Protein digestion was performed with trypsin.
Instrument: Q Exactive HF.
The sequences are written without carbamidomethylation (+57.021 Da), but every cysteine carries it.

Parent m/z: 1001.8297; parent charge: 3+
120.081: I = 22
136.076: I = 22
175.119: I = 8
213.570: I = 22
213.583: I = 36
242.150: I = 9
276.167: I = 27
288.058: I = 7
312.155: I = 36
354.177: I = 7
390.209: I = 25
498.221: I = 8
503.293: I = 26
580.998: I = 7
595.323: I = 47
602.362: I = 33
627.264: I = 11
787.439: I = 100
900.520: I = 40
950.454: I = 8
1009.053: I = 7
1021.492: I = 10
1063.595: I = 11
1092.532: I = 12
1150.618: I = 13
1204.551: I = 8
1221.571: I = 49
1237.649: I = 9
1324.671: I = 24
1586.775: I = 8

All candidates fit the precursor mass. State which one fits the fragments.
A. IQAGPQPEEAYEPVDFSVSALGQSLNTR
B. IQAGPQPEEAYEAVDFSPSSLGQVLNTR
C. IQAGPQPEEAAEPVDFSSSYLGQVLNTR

Final answer: C, IQAGPQPEEAAEPVDFSSSYLGQVLNTR. Match counts for b and y ions: 8 for A, 11 for B and 18 for C.

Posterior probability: 0.99
Peak identities:
120.08	immonium F
136.08	immonium Y
175.12	y1
242.15	b2
276.17	y2
312.16	internal PVD
354.18	internal QAGP
390.21	y3
498.22	internal PEEAA
503.29	y4
595.32	b6
602.36	y5
627.26	internal PEEAAE
787.44	y7
900.52	y8
950.45	b9
1021.49	b10
1063.60	y9
1092.53	b11
1150.62	y10
1204.55	b12-NH3
1221.57	b12
1237.65	y11
1324.67	y12
1586.78	y14